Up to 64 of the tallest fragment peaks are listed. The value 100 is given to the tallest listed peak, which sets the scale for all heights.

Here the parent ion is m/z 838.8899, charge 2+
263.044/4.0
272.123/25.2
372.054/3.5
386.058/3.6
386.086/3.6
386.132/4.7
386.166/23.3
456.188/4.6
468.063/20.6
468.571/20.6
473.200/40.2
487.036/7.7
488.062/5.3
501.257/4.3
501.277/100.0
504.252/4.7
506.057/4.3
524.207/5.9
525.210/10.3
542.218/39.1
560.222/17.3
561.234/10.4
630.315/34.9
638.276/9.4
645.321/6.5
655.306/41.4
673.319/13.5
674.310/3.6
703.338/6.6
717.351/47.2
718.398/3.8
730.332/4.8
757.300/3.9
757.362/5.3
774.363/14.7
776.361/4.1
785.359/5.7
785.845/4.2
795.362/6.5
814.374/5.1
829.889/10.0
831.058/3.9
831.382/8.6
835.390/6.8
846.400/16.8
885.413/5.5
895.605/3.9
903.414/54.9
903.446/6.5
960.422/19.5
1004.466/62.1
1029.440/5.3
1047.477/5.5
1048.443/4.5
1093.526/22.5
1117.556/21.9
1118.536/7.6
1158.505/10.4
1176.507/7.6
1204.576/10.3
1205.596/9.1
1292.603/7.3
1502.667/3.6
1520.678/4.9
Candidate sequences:
- [Carbamidomethyl]-VDNSSLTGESEPQTR [strong]
Modifications: carbamidomethylation on the N-terminus
Elemental formula: C66H109N21O30
Theoretical neutral mass: 1675.7649 Da
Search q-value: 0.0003
Residues whose order the peaks leave open: P12-T14
Peaks accounted for: y4 (501.277); y5 (630.315); y6 (717.351); y7 (846.400); y8 (903.414); y9 (1004.466); y10 (1117.556); y11 (1204.576); y13²⁺ (703.338); y14 (1520.678); b2 (272.123); b3 (386.166); b4 (473.200); b5 (560.222); b6 (673.319); b7 (774.363); b8 (831.382); b9 (960.422); b10 (1047.477); b11 (1176.507); b14 (1502.667); y8-H2O (885.413); b5-H2O (542.218); b6-H2O (655.306); b8-NH3 (814.374); b10-H2O (1029.440); b11-H2O (1158.505); a6 (645.321); prec-H2O²⁺ (829.889)

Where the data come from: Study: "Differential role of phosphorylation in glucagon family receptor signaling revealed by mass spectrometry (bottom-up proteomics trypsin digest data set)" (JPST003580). Source organism: Homo sapiens. Proteolytic enzyme: trypsin.